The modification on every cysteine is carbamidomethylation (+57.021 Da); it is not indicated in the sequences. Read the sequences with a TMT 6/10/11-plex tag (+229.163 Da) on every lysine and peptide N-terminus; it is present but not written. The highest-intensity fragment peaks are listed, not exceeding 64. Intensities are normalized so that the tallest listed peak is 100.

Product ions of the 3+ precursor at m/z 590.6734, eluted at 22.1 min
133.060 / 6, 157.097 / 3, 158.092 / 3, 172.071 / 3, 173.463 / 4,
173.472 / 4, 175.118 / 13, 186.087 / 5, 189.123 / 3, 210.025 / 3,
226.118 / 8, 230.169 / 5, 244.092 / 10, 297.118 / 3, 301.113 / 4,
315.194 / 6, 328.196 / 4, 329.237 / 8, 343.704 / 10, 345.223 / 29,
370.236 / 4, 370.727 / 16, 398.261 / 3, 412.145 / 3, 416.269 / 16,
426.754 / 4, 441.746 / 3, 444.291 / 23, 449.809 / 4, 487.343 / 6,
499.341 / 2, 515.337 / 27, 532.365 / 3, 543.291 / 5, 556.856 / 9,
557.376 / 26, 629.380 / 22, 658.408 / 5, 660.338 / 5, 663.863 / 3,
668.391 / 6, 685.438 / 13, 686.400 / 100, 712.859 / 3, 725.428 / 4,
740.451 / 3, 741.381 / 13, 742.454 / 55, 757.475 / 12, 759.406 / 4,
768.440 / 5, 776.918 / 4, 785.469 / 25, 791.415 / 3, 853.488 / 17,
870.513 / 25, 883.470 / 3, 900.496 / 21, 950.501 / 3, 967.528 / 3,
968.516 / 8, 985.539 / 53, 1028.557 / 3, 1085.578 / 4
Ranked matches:
  VSVNGVDQGQLVGIR: very high
PTMs: only the fixed ones
Precursor mass error: -0.8 ppm
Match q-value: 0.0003
Protein: lytic cellulose monooxygenase (C4-dehydrogenating) (CTHT_0000930, G0RYX6)
Species: Chaetomium thermophilum
Precursor neutral mass: 1768.998 Da
Residues whose order the peaks leave open: G13-I14
Fragment annotation:
int GV 157.097
y1-NH3 158.092
int NG 172.071
y1 175.118
int QG 186.087
cleaved tag 230.169
int DQ 244.092
int DQG 301.113
y3-NH3 328.196
b1 329.237
y3 345.223
b2-H2O 398.261
b2 416.269
y4 444.291
a3 487.343
b3 515.337
y5 557.376
b4 629.380
a5 658.408
b5-H2O 668.391
y6 685.438
b5 686.400
y7-NH3 725.428
y7 742.454
a6 757.475
b6-NH3 768.440
b6 785.469
y8-NH3 853.488
y8 870.513
b7-NH3 883.470
b7 900.496
y9-H2O 967.528
y9-NH3 968.516
y9 985.539
b8 1028.557
b9 1085.578

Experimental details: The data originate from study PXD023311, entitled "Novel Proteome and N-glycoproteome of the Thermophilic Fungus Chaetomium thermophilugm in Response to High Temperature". Sample source (organism): Thermochaetoides thermophila. Conditions of this sample: strain: CGMCC 3.17990; material: mycelium; medium: CCM medium; time: 3 days growth; temperature: 30, 50 and 55 °C mixed in one TMT set; fraction: 11. The peptides result from digestion with trypsin. The measurements used Q Exactive Plus as the mass spectrometer and HCD for fragmentation.